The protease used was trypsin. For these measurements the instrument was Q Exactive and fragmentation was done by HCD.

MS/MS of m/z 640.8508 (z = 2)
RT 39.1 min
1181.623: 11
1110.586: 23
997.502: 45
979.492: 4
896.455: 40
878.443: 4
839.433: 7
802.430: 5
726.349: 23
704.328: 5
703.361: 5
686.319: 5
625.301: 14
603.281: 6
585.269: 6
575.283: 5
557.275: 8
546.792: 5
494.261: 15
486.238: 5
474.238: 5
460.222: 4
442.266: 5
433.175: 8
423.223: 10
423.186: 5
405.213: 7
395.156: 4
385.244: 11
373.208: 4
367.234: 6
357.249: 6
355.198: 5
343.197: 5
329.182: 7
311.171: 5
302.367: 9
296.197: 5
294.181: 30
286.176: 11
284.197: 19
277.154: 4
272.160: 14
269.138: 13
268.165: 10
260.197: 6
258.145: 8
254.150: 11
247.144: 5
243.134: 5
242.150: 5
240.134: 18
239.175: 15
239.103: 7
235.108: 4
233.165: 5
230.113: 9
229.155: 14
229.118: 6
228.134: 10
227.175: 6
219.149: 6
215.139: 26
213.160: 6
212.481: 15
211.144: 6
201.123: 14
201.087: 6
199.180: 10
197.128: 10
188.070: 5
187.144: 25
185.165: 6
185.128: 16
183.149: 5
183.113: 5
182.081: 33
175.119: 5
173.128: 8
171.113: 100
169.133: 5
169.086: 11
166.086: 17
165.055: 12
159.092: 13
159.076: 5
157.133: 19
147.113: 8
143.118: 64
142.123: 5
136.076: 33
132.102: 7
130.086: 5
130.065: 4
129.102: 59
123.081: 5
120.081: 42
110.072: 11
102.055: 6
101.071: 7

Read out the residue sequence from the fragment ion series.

Precursor at m/z 640.8508 and 2+, hence neutral mass 1279.687 Da.

y ladder from the C-terminus, baseline water + proton = 19.018:
y1 166.086: +147.068 = F
y2 294.181: +128.095 = K
y3 423.223: +129.042 = E
y4 494.261: +71.038 = A
y5 625.301: +131.040 = M
y6 726.349: +101.048 = T
y7 839.433: +113.084 = L/I
y8 896.455: +57.022 = G
y9 997.502: +101.047 = T
y10 1110.586: +113.084 = L/I
y11 1181.623: +71.037 = A
Step from the last y ion to MH+: 99.07 = V

Reading from the N-terminal end, the b series starts at a proton (1.007):
b2 171.113: +170.106 = a gap that may be A + V, or G + L/I (this step gives no order)
b3 284.197: +113.084 = L/I
b4 385.244: +101.047 = T
b5 442.266: +57.022 = G

Record: peptide VALTGLTMAEKF, matched; mass 1279.685 Da, calculated. Note that the steps do not separate L from I.

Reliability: 99%
Peak labels: 102.055: Imm-E, 120.081: Imm-F, 143.118: a2, 157.133: AL-CO internal, 159.076: TG internal, 166.086: y1, 171.113: b2, 185.128: AL internal, 187.144: LT-CO internal, 197.128: LT-H2O internal, 201.087: AE internal, 215.139: LT internal, 240.134: EK-H2O internal, 254.150: LTG-H2O internal, 258.145: EK internal, 268.165: ALT-H2O internal, 272.160: LTG internal, 277.154: y2-NH3, 284.197: b3, 286.176: ALT internal, 294.181: y2, 311.171: AEK-H2O internal, 329.182: AEK internal, 343.197: ALTG internal, 357.249: a4, 367.234: b4-H2O, 373.208: TGLT internal, 385.244: b4, 405.213: y3-H2O, 423.223: y3, 433.175: TMAE internal, 442.266: b5, 460.222: MAEK internal, 494.261: y4, 546.792: y10-H2O++, 625.301: y5, 726.349: y6, 839.433: y7, 878.443: y8-H2O, 896.455: y8, 979.492: y9-H2O, 997.502: y9, 1110.586: y10, 1181.623: y11